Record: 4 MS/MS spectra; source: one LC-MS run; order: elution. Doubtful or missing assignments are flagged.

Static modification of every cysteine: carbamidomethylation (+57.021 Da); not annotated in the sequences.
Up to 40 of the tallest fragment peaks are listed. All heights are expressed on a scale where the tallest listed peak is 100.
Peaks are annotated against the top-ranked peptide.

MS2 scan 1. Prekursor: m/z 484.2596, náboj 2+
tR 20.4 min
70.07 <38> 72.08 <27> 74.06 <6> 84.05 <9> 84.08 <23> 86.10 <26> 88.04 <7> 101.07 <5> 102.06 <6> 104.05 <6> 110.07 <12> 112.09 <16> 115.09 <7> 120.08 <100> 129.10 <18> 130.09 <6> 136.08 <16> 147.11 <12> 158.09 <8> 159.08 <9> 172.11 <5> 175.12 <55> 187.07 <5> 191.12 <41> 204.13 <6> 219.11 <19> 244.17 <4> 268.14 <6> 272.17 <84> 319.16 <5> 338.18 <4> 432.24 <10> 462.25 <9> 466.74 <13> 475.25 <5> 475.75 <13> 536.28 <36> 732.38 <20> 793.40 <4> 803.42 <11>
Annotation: 70.07: imm(P) | 74.06: imm(T) | 112.09: imm(R-NH3) | 120.08: imm(F) | 136.08: imm(Y) | 158.09: y1-NH3 | 175.12: y1 | 191.12: a2 | 219.11: b2 | 338.18: y2 | 432.24: b4 | 475.25: precursor-H2O++ | 475.75: precursor-NH3++ | 536.28: y4 | 732.38: y6-NH3 | 793.40: b7 | 803.42: y7-NH3
Peptide: FAGRPTYR - moderate, 75%

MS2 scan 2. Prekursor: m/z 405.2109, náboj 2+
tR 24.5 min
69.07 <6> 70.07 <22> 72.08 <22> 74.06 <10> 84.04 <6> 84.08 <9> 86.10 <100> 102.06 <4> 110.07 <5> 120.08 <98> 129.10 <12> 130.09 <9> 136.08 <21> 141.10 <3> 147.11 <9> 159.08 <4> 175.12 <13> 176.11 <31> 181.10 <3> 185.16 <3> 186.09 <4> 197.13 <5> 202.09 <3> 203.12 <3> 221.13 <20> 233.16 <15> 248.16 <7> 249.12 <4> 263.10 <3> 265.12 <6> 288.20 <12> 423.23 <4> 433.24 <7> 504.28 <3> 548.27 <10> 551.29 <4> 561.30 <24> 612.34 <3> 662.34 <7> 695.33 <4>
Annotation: 74.06: imm(T) | 84.04: imm(E-H2O) | 86.10: imm(L/I) | 102.06: imm(E) | 120.08: imm(F) | 159.08: internal-TG | 175.12: y1 | 221.13: a2 | 249.12: b2 | 288.20: y2 | 504.28: y4 | 561.30: y5 | 662.34: y6
Peptide: FTGSEIR - strong, 85%

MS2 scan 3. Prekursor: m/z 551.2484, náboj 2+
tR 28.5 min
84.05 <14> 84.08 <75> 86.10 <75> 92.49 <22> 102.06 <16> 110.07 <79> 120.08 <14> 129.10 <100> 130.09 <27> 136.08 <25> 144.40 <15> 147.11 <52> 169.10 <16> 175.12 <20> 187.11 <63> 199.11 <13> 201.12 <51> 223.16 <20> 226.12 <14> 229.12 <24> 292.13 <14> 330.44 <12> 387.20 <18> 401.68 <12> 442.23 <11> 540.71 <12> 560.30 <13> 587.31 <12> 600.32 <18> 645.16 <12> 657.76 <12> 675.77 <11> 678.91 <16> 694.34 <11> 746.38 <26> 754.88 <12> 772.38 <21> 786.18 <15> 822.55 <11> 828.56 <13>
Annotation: no ion series assigned
Peptide: unidentified

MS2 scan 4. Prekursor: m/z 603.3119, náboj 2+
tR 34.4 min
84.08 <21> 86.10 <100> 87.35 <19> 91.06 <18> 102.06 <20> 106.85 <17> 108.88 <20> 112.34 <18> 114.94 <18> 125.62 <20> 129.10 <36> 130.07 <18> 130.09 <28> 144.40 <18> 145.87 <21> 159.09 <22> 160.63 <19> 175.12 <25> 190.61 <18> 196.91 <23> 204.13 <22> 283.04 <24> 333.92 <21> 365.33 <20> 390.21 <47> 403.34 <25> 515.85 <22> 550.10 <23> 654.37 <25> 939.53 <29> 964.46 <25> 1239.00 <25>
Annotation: no ion series assigned
Peptide: no peptide assigned

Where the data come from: The sample comes from Sparus aurata. Cleaved with trypsin. Instrument = Q Exactive.